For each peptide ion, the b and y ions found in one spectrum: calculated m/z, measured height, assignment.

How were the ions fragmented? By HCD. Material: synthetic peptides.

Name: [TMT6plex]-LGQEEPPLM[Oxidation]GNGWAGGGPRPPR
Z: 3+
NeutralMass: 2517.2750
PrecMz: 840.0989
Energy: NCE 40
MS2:
(1278.645 | 50) y13+
(1221.624 | 20) y12+
(1107.581 | 30) y11+
(1093.609 | 90) b8+
(1050.559 | 30) y10+
(980.525 | 10) b7+
(883.472 | 90) b6+
(866.939 | 30) y17++
(864.480 | 110) y9+
(793.443 | 90) y8+
(786.419 | 1000) b5+
(736.421 | 10) y7+
(679.400 | 10) y6+
(657.377 | 430) b4+
(639.826 | 80) y13++
(611.315 | 40) y12++
(554.294 | 40) y11++
(528.334 | 220) b3+
(525.783 | 30) y10++
(432.744 | 40) y9++
(400.276 | 120) b2+
(397.225 | 30) y8++
(369.224 | 290) y3+
(368.714 | 20) y7++
(343.254 | 160) b1+
(340.204 | 30) y6++
(311.693 | 20) y5++
(272.172 | 40) y2+
(175.119 | 170) y1+

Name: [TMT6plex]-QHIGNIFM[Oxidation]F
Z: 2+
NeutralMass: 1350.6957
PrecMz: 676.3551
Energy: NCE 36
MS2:
(1039.589 | 70) b7+
(892.520 | 210) b6+
(779.436 | 570) b5+
(665.393 | 110) b4+
(608.372 | 200) b3+
(520.298 | 80) b7++
(495.288 | 470) b2+
(460.190 | 40) y3+
(446.764 | 420) b6++
(390.222 | 1000) b5++
(358.229 | 130) b1+
(333.200 | 130) b4++
(313.122 | 140) y2+
(166.086 | 20) y1+

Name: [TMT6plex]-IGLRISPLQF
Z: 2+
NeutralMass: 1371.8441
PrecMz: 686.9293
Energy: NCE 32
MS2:
(1079.714 | 200) b8+
(1030.604 | 370) y9+
(869.577 | 90) b6+
(860.499 | 30) y7+
(604.390 | 1000) b9++
(540.361 | 180) b8++
(513.360 | 50) b3+
(504.282 | 50) y4+
(435.292 | 100) b6++
(400.276 | 50) b2+
(343.254 | 150) b1+
(294.145 | 90) y2+
(166.086 | 20) y1+

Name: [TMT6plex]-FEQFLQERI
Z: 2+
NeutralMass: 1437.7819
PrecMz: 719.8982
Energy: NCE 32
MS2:
(1151.593 | 280) b7+
(1062.558 | 330) y8+
(1022.551 | 290) b6+
(933.515 | 360) y7+
(894.492 | 600) b5+
(805.457 | 150) y6+
(781.408 | 810) b4+
(658.388 | 160) y5+
(654.351 | 1000) b8++
(634.340 | 570) b3+
(545.304 | 170) y4+
(506.281 | 600) b2+
(417.246 | 120) y3+
(377.239 | 530) b1+
(288.203 | 720) y2+
(132.102 | 50) y1+

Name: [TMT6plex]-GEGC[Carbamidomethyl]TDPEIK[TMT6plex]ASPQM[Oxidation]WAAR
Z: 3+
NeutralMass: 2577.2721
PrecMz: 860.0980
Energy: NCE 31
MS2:
(1202.588 | 30) b18++
(1188.540 | 20) b9+
(1167.069 | 20) b17++
(1082.030 | 20) y17++
(1075.456 | 50) b8+
(1038.511 | 20) b15++
(1033.488 | 30) y9+
(964.993 | 20) b14++
(962.451 | 20) y8+
(875.419 | 30) y7+
(865.466 | 770) y13++
(852.437 | 90) b12++
(849.361 | 1000) b6+
(808.921 | 60) b11++
(773.403 | 80) b10++
(752.419 | 50) y11++
(734.334 | 10) b5+
(695.877 | 10) y10++
(633.286 | 10) b4+
(503.272 | 10) y4+
(473.256 | 10) b3+
(416.234 | 40) b2+
(317.193 | 20) y3+
(287.192 | 20) b1+
(175.119 | 50) y1+